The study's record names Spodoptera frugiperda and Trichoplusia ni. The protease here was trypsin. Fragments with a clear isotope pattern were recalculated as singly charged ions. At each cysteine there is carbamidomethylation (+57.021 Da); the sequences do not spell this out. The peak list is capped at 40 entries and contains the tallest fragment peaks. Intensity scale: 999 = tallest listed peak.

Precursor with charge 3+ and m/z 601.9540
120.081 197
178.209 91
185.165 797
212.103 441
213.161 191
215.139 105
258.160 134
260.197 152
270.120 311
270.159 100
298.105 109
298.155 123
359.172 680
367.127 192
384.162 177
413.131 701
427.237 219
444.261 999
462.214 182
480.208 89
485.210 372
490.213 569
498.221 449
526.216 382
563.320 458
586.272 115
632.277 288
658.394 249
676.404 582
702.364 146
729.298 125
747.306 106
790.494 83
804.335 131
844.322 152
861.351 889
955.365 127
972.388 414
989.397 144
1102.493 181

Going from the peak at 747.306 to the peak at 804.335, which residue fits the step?
The peaks are 57.029 apart, matching glycine (G) with residue mass 57.021.

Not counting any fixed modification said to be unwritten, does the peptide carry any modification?
Modifications to report: none.

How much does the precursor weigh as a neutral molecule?
Take the m/z, subtract 1.00728, multiply what remains by 3, and you get 1802.840 Da.

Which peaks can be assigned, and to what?
270.120 -> y2 | 384.162 -> y3 | 485.210 -> y4 | 632.277 -> y5 | 747.306 -> y6 | 804.335 -> y7 | 861.351 -> y8 | 989.397 -> y9 | 1102.493 -> y10 | 213.161 -> b2 | 702.364 -> b6 | 729.298 -> y6-H2O | 844.322 -> y8-NH3 | 972.388 -> y9-NH3 | 185.165 -> a2 | 359.172 -> PNF internal | 490.213 -> PNFM internal | 120.081 -> F immonium

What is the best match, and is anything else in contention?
{"VIPNFMLQGGDFTNHN": "99%"}

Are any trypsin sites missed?
Missed sites: 0.